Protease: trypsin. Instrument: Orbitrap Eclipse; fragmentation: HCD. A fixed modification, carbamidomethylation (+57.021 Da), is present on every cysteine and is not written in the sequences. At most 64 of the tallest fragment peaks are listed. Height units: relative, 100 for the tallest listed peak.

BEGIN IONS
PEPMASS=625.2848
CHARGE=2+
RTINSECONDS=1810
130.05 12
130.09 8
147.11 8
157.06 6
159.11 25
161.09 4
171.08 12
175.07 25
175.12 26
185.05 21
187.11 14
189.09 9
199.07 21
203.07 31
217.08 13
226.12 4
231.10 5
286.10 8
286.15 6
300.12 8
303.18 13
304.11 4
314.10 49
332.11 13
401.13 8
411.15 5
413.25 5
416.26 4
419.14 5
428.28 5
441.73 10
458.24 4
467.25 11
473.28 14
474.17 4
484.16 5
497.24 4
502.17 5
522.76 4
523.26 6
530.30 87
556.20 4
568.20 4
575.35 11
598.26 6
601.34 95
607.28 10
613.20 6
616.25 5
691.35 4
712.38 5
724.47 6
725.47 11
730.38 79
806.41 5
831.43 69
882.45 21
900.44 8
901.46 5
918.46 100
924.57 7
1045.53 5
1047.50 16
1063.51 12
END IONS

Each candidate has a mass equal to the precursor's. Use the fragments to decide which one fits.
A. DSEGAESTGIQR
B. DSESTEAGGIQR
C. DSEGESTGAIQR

B

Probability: 0.99
Interpreted peaks: y1 at 175.12 | y2 at 303.18 | y3 at 416.26 | y4 at 473.28 | y5 at 530.30 | y6 at 601.34 | y7 at 730.38 | y8 at 831.43 | y9 at 918.46 | y10 at 1047.50 | b2 at 203.07 | b3 at 332.11 | b4 at 419.14 | y2-NH3 at 286.15 | y9-H2O at 900.44 | b2-H2O at 185.05 | b3-H2O at 314.10 | b4-H2O at 401.13 | b5-H2O at 502.17 | a2 at 175.07 | a3 at 304.11 | ST-CO internal at 161.09 | ST-H2O internal at 171.08 | ST internal at 189.09 | SE-H2O internal at 199.07 | SE internal at 217.08 | TE internal at 231.10